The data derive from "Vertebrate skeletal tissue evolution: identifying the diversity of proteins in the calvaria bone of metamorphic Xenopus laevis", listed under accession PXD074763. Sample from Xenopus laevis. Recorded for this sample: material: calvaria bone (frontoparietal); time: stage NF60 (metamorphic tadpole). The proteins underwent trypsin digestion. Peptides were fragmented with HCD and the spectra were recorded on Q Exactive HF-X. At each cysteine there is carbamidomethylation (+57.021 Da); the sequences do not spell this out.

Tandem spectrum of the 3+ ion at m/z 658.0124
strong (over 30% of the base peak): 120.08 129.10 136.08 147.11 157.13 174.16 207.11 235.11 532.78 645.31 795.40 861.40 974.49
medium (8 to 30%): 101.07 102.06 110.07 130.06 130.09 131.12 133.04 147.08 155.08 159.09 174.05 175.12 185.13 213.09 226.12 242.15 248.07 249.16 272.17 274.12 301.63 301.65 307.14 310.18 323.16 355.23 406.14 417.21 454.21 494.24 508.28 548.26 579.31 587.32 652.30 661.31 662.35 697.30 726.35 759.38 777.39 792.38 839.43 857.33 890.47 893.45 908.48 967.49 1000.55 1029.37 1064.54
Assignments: y1 +K 147.11; y2 +Y 310.18; y4 +PT 508.28; y5 +A 579.31; y6 +M(+15.99) 726.35; y7 +L 839.43; y9 +GA 967.49; y10 +P 1064.54; y10^2+ 532.78; b2 +AL 185.13; b3 +G 242.15; b4 +L 355.23; b8 795.40; b9 +I 908.48; y1-H2O 129.10; y1-NH3 130.09; y2-NH3^2+ 147.08; y6-CH4SO 662.35; y8-NH3 893.45; y10-CH4SO 1000.55; b8-H2O 777.39; b9-H2O 890.47; a2 157.13; PGA internal 226.12; immonium H 110.07; immonium Y 136.08
Assignment: ALGLDHSTIPGALM(+15.99)APTYK, probability 0.99
Elemental formula: C88H142N22O27S; Precursor mass error: +0.9 ppm; Matched intensity: 44%; Backbone bonds with an ion: 12 of 18; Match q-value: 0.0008; Species: Xenopus laevis; Precursor neutral mass: 1971.015 Da